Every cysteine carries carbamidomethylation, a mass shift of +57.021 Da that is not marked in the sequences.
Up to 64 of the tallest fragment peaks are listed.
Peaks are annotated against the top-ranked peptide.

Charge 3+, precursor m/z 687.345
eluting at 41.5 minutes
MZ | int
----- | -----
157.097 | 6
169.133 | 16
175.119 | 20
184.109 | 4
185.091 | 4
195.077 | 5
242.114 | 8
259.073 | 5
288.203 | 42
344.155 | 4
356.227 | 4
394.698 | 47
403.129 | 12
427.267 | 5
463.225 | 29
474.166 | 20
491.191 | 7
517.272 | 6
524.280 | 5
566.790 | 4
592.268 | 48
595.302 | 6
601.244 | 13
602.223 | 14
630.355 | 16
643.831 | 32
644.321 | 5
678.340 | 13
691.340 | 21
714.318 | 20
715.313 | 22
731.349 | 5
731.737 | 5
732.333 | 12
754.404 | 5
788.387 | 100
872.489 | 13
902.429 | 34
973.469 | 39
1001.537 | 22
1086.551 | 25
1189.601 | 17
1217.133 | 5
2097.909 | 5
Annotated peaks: 175.119 = y1, 463.225 = y5, 592.268 = y6, 691.340 = y7, 788.387 = y8, 394.698 = y8^2, 902.429 = y9, 973.469 = y10, 1086.551 = y11, 491.191 = b5, 732.333 = b7, 259.073 = b2-17, 403.129 = b4-17, 474.166 = b5-17, 601.244 = b6-18, 602.223 = b6-17, 714.318 = b7-18, 715.313 = b7-17, 344.155 = int. SGAQ, 356.227 = int. IK[+114.0429], 427.267 = int. K[+114.0429]IA
Best match: QM[+15.9949]SGAQIK[+114.0429]IANPVEGSSGR
Reliability: 99%
Modifications: oxidation on M2 and a diglycine remnant of ubiquitin on K8; Formula: C83H142N28O31S; Matched intensity: 67%; Species: Mus musculus; Measured neutral mass: 2059.013 Da; Order not shown by the fragments: Q1-A5, Q6-I7, G15-G18

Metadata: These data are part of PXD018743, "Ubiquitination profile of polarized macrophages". In terms of species, the sample is from Mus musculus. Digestion enzyme: trypsin. Mass spectrometer Q Exactive, fragmentation HCD.